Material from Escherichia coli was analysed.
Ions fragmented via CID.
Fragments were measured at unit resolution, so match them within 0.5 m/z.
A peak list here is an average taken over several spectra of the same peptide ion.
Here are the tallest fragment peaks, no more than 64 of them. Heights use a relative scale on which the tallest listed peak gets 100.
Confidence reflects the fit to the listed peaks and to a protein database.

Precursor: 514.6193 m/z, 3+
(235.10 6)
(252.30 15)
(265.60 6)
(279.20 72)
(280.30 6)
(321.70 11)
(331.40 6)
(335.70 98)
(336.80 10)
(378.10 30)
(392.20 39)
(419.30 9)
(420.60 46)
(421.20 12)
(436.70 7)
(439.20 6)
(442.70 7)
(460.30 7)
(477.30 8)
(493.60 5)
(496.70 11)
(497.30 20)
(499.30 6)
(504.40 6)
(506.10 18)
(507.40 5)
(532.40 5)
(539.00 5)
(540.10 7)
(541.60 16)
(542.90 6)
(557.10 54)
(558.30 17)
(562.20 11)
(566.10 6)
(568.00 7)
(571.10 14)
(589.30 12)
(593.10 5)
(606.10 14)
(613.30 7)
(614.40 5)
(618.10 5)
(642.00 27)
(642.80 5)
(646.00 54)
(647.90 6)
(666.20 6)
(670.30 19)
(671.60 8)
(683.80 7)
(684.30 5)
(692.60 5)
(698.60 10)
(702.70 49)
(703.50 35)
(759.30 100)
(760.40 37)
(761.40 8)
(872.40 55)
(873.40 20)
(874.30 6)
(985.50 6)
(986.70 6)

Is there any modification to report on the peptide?
No, there is none to report.

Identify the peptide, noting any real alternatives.
  HNPAHLIGIEEALK (very strong)

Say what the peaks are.
759.30 y7 | 335.70 b6 2+ | 279.20 b5 2+ | 872.40 y8 | 557.10 b5 | 646.00 y12 2+ | 702.70 y13 2+ or y6 | 420.60 b8 2+ | 392.20 b7 2+ | 760.40 y7 isotope | 642.00 b12 2+ | 873.40 y8 isotope | 670.30 b6 | 541.60 b10 2+ | 252.30 b2 | 606.10 b11 2+ | 589.30 y5 | 562.20 y10 2+ | 698.60 b13 2+ | 477.30 b9 2+ | 460.30 y4 | 436.70 y8 2+ | 985.50 y9 | 235.10 b2-NH3 | 684.30 y6-H2O